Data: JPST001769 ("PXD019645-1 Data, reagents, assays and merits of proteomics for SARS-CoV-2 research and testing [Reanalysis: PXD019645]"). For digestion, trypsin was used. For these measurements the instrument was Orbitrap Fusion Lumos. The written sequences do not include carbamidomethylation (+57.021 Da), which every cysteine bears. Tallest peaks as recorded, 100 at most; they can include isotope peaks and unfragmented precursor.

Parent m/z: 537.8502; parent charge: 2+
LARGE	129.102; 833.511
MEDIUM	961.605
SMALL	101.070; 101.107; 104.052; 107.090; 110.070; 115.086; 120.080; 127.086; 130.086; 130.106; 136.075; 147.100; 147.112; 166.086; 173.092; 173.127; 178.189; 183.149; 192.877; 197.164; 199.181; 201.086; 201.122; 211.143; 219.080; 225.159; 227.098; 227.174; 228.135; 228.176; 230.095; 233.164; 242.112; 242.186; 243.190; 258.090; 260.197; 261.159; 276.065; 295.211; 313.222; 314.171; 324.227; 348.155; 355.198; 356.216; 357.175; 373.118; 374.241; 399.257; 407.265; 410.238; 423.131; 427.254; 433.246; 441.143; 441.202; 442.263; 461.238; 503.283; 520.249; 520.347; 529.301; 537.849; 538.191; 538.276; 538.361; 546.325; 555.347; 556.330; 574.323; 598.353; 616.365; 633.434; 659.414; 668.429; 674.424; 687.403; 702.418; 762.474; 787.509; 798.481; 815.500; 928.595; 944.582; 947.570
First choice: LKAEILFLK (prob. 99%)
Error: +0.9 ppm
Bond coverage: 8 of 8
Ions assigned:
Imm-K: 101.107
Imm-F: 120.080
y1-H2O: 129.102
y1-NH3: 130.086
y1-H2O isotope: 130.106
y1: 147.112
AE-CO internal: 173.092
IL-CO internal: 199.181
AE internal: 201.086
b2-NH3: 225.159
IL internal: 227.174
LF-CO internal: 233.164
b2: 242.186
b2 isotope: 243.190
y2: 260.197
LF internal: 261.159
b3-H2O: 295.211
b3: 313.222
AEI internal: 314.171
EIL internal: 356.216
ILF internal: 374.241
y3: 407.265
AEIL internal: 427.254
b4: 442.263
EILF internal: 503.283
y4: 520.347
parent^2: 537.849
b5: 555.347
y5: 633.434
b6: 668.429
y6: 762.474
a7: 787.509
b7-NH3: 798.481
b7: 815.500
y7: 833.511
y8-NH3: 944.582
y8: 961.605